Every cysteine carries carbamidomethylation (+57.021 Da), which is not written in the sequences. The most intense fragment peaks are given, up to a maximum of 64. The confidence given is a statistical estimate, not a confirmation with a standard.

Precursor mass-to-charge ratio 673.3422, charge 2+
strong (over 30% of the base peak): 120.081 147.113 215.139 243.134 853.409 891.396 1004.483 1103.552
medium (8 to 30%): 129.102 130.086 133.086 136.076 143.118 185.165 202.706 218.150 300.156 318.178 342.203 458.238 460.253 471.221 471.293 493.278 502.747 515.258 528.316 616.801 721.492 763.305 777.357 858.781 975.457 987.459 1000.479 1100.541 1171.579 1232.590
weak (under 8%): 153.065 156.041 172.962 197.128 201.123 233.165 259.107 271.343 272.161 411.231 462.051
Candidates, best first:
1. LEVLNFDFQAK and a sodium ion in place of a proton (+21.982 Da), position not fixed by the fragments - fairly high, 90%
Measured neutral mass: 1344.670 Da
Fragment annotation: immonium F at 120.081; y(1)-H2O at 129.102; y(1)-NH3 at 130.086; y(1) at 147.113; y(2)-NH3 at 201.123; a(2) at 215.139; y(2) at 218.150; b(2) at 243.134; b(3) at 342.203; y(4) at 493.278; y(8)++ at 502.747; y(10)++ at 616.801; y(6) at 777.357; b(7) at 853.409; y(7) at 891.396; y(8)-NH3 at 987.459; b(8) at 1000.479; y(8) at 1004.483; y(9) at 1103.552; y(10) at 1232.590

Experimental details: The peptides result from digestion with trypsin. Mass spectrometer used: Q Exactive.